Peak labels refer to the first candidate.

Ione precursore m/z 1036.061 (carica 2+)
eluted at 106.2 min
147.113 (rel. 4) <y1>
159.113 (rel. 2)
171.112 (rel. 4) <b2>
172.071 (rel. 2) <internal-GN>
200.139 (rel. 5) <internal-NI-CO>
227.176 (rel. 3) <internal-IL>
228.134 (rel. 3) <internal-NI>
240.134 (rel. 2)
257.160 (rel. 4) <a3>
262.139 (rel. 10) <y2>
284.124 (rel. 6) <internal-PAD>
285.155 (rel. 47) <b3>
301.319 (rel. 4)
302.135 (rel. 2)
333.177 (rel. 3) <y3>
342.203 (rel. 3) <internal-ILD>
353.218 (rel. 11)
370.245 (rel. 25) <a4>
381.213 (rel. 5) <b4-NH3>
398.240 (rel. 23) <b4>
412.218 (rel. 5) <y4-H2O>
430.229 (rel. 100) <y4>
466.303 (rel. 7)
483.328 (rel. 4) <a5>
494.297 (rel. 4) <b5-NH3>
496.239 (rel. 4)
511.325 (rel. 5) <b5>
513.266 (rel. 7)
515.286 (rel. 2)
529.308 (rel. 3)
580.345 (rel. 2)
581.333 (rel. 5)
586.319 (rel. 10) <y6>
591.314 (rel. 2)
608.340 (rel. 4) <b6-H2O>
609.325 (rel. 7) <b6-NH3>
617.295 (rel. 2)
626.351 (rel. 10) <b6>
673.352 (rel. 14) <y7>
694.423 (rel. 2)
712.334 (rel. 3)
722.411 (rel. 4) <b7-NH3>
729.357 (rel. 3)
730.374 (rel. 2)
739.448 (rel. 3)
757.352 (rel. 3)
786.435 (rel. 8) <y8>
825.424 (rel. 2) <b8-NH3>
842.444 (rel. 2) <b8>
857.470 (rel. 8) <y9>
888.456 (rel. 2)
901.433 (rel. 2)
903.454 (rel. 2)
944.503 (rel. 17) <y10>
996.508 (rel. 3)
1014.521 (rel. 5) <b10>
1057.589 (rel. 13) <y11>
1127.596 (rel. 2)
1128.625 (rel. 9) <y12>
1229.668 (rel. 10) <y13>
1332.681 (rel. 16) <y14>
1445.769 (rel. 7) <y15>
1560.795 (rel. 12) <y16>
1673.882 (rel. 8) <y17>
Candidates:
1) IGNILDLCTALSALSGVPADK [99%]
Modifications: none | Molecular formula: C90H155N23O30S | Cleavages seen: 18 of 20 | Source protein: Ubiquitin carboxyl-terminal hydrolase 15 (Usp15, Q8R5H1) | Protein positions: 499-519 | Species: Mus musculus | Neutral mass: 2070.107 Da

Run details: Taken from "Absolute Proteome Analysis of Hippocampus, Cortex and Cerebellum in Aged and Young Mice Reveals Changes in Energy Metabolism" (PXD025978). The sample was taken from Mus musculus. Sample details: strain: C57BL/10J; extract: SDS lysate, MED FASP LysC and trypsin digest. Protease used: trypsin. Fragmentation by HCD; spectra measured on Q Exactive HF.